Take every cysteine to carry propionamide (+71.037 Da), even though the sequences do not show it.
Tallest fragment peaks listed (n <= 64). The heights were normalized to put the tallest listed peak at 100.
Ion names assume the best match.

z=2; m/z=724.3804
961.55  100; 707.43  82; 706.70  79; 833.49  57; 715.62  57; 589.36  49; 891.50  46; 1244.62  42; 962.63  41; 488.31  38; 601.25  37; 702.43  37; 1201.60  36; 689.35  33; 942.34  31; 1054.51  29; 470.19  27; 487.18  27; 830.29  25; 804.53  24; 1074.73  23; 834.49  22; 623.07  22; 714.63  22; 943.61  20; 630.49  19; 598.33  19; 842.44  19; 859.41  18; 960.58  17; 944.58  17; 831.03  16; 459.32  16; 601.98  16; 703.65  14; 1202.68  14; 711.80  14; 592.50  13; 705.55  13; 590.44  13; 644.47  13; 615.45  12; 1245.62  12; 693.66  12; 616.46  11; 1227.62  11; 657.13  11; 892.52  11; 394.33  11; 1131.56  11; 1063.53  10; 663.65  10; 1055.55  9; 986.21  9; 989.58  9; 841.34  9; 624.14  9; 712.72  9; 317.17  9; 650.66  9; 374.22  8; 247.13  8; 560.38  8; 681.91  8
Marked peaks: 317.17 y3+; 374.22 b4+; 459.32 a5+; 470.19 b5-NH3+; 487.18 b5+; 488.31 y5+; 589.36 y6+; 590.44 y6+ M+1; 598.33 b6-NH3+; 615.45 b6+; 630.49 y12++; 702.43 y7+; 715.62 precursor-H2O++; 833.49 y8+; 834.49 y8+ M+1; 842.44 b8-NH3+; 859.41 b8+; 960.58 b9+; 961.55 y9+; 962.63 y9+ M+1; 989.58 a10+; 1074.73 y10+; 1131.56 b11+; 1227.62 b12-NH3+; 1244.62 b12+; 1245.62 b12+ M+1
Putative peptide: STANLQMLTGNLGK
Posterior probability: 0.99
Other candidates: none close
Formula: C60H106N18O21S | Precursor error: -2.6 ppm | Backbone bonds with an ion: 9 of 13 | Order not shown by the fragments: S1-T2, A3-N4, G10-N11, G13-K14

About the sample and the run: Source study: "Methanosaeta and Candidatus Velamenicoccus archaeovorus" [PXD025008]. Conditions of this sample: run type: fraction series; organism: Methanosaeta and Candidatus Velamenicoccus archaeovorus (enrichment culture); material: cells; medium: methanogenic medium with limonene as carbon source; fraction: gel slice 01. Protease: trypsin. These are CID spectra acquired on LTQ Orbitrap Velos. Fragment masses are of low resolution, good to about 0.5 m/z.